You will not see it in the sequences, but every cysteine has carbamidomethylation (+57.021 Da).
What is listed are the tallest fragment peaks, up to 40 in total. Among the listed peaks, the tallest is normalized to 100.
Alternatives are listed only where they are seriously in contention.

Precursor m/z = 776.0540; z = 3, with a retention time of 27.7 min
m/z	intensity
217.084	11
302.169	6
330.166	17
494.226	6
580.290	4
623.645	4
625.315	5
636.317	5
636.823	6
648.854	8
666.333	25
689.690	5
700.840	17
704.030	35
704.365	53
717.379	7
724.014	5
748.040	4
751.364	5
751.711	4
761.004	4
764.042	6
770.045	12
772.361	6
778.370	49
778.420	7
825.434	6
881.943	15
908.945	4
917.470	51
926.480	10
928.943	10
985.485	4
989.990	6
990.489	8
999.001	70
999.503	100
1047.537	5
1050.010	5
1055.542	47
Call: SEIYANNTHKIETSITTFEK, secure, 99%
Elemental formula: C102H160N26O36
Explained intensity: 80%
Bonds covered: 10 of 19
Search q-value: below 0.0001
Residues whose order the peaks leave open: S1-E2, N6-T8, K10-I11, S14-I15, T16-K20
What each peak is:
217.084	11	b2
302.169	6	a3
330.166	17	b3
494.226	6	?
580.290	4	?
623.645	4	?
625.315	5	y5
636.317	5	b11++
636.823	6	b11++ M+1
648.854	8	y11++
666.333	25	y17+++
689.690	5	?
700.840	17	b12++
704.030	35	y18+++
704.365	53	y18+++ M+1
717.379	7	y12++
724.014	5	?
748.040	4	?
751.364	5	b13++
751.711	4	?
761.004	4	?
764.042	6	?
770.045	12	prec-H2O+++
772.361	6	?
778.370	49	?
778.420	7	?
825.434	6	y7
881.943	15	y15++
908.945	4	y16-NH3++
917.470	51	y16++
926.480	10	y8
928.943	10	?
985.485	4	?
989.990	6	y17-H2O++
990.489	8	y17-NH3++
999.001	70	y17++
999.503	100	y17++ M+1
1047.537	5	?
1050.010	5	?
1055.542	47	y9

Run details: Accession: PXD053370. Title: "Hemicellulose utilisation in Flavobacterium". Sample organism: Flavobacterium sp. F52. Conditions of this sample: strain: DSM2064 (UW101); material: whole cells; medium: minimal A medium with glucose. The sample was digested using trypsin. Which instrument? Orbitrap Fusion.